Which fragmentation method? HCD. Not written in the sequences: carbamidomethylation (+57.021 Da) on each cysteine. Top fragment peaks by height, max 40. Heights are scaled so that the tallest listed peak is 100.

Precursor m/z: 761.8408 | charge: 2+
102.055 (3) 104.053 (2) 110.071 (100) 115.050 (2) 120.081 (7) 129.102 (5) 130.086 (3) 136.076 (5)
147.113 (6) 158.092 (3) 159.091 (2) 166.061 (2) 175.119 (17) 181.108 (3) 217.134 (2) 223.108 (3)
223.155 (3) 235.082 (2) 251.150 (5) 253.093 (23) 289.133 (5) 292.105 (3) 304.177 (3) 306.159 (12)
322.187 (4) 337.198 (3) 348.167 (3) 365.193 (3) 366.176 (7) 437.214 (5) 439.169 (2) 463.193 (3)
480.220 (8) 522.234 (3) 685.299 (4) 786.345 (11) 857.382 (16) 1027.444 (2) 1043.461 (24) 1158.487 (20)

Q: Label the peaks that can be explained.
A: 175.119 = y1 +R, 306.159 = y2 +M, 522.234 = y4 +SE, 685.299 = y5 +Y, 786.345 = y6 +T, 857.382 = y7 +A, 1043.461 = y8 +W, 1158.487 = y9 +D, 115.050 = b1 +(carb)-A, 365.193 = b3 +LH, 480.220 = b4 +D, 158.092 = y1-NH3, 289.133 = y2-NH3, 337.198 = a3, 223.155 = int. LH-CO, 251.150 = int. LH, 253.093 = int. HD, 366.176 = int. LHD, 439.169 = int. HDW, 102.055 = imm E, 104.053 = imm M, 110.071 = imm H, 136.076 = imm Y, 159.091 = imm W

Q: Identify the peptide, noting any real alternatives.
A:
1. (carb)-ALHDWATYSEMR | 0.99